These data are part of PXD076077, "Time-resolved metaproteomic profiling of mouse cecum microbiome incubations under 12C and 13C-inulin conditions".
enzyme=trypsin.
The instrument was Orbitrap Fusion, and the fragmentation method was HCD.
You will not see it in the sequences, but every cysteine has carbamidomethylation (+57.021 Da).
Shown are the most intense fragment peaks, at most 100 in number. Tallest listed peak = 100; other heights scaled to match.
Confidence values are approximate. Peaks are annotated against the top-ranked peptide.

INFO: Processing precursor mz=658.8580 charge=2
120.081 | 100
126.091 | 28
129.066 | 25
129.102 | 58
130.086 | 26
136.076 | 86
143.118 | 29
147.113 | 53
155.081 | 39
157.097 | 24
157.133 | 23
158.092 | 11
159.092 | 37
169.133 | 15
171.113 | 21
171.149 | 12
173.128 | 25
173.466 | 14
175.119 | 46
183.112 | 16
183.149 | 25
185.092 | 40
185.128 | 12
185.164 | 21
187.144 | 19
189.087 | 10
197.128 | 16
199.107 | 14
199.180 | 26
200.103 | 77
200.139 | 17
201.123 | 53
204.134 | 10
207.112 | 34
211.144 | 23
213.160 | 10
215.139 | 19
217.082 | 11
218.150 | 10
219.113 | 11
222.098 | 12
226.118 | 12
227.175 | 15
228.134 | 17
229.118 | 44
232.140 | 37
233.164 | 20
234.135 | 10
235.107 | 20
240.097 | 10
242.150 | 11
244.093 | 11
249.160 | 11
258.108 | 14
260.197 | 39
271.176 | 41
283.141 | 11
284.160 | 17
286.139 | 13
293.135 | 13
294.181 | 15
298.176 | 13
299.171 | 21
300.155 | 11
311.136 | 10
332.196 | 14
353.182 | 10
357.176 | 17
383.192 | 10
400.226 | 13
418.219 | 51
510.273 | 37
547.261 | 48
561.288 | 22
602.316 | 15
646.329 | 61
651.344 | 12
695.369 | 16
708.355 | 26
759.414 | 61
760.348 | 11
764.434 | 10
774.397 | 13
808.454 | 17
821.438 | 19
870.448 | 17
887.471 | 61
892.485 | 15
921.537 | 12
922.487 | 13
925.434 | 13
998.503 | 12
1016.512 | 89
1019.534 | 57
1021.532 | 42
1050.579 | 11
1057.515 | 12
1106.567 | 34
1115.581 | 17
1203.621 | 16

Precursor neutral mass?
In daltons, 1315.701, from (m/z − 1.00728) × 2.

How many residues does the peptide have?
A total of 12 residues.

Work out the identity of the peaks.
147.113  y(1)
260.197  y(2)
561.288  y(5)
708.355  y(6)
821.438  y(7)
922.487  y(8)
1019.534  y(9)
510.273  y(9)^2
1106.567  y(10)
1203.621  y(11)
602.316  y(11)^2
211.144  b(2)
298.176  b(3)
1057.515  b(10)
129.102  y(1)-18
130.086  y(1)-17
183.149  a(2)
286.139  internal SPT
383.192  internal PSPT
120.081  imm(F)

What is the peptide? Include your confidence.
IPSPTLFGEDIK - 0.99
Probably mixed in: AGAVEQLVEWGR, charge 2, m/z 657.85; its peaks: b(2) 129.066, y(1) 175.119, b(3) 200.103, y(2) 232.140, b(4) 299.171, y(3) 418.219, y(4) 547.261, y(5) 646.329, y(6) 759.414, y(7) 887.471, y(8) 1016.512, y(9) 1115.581